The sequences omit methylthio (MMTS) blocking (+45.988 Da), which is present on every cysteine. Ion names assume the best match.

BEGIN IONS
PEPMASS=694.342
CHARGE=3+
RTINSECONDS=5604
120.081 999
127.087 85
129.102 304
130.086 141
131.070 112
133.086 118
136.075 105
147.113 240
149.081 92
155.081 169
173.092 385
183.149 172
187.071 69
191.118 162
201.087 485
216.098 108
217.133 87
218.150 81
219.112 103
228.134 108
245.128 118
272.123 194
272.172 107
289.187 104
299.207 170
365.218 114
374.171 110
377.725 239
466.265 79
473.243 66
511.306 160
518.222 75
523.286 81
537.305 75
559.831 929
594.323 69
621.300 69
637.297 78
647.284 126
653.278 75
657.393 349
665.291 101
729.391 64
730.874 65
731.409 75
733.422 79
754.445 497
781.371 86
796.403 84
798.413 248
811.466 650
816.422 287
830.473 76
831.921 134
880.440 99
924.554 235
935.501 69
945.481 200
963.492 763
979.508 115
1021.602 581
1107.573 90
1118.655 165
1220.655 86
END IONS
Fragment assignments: Imm-F (120.081), b(2) (201.087), a(2) (173.092), y(1)-H2O (129.102), y(1) (147.113), b(3) (272.123), y(1)-NH3 (130.086), y(14)++ (831.921), y(8) (979.508), y(7) (880.440), y(9) (1107.573), y(6) (781.371), y(10) (1220.655), y(13)++ (796.403), y(5) (653.278)
Best match: AEAFADQQLQVVKDEFDK
ID confidence: 99%
Elemental formula: C92H141N23O32
Backbone bonds with an ion: 11 of 17
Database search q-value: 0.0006
Likely also present: KAVPFEGSFPPLGPPTAVAAK, charge 3, m/z 694.38; its peaks: y(2) (218.150), y(3) (289.187), b(3) (299.207), y(7) (657.393), b(7) (729.391), y(8) (754.445), y(9) (811.466), b(8) (816.422), y(10) (924.554), b(9) (963.492), y(11) (1021.602), y(12) (1118.655)

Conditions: Material from Marchantia polymorpha was analysed. For digestion, trypsin was used. Instrument used: Orbitrap Exploris 480. Fragmentation used: HCD.